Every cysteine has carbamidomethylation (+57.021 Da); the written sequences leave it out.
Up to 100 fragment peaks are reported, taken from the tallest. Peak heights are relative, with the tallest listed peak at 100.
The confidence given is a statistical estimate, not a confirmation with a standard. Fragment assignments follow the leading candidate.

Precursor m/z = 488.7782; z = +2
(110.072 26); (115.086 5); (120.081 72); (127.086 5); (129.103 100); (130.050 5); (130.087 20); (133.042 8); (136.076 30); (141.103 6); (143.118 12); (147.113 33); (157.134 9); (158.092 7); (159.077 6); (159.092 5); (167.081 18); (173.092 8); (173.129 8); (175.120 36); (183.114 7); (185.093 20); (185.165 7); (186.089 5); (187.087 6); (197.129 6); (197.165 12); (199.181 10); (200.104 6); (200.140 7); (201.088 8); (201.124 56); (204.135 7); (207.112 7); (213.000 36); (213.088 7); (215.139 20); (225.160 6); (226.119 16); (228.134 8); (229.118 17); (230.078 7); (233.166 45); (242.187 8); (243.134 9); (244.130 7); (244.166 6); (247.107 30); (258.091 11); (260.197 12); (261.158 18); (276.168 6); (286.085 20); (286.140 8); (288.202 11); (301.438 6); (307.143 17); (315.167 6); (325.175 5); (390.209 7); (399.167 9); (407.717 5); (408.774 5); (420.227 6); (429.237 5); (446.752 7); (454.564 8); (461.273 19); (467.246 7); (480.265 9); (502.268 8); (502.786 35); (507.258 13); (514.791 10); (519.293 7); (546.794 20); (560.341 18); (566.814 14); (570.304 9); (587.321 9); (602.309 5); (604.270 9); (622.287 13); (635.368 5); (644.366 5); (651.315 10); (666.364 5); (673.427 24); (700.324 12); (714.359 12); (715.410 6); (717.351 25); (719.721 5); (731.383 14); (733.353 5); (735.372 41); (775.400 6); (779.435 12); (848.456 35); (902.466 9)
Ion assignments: y1-H2O (129.103), y1-NH3 (130.087), immonium C(cam) (133.042), y1 (147.113), b2-NH3 (225.160), b2 (242.187), y2 (307.143), y3 (420.227), precursor-NH3++ (480.265), y4 (507.258), y5 (622.287), y6 (735.372), y7 (848.456)
Candidates:
  KLLDSLCK: 99%
PTMs: only the fixed ones; Theoretical neutral mass: 975.5423 Da; Explained intensity: 22%; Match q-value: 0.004; Taxon: Danio rerio; Order not fixed by the main ion series: none

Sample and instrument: The sample under study is from Danio rerio. Experimental condition: material: gastrointestinal tract. Peptides were generated by digestion with trypsin. Peptides were fragmented with HCD and the spectra were recorded on Q Exactive HF.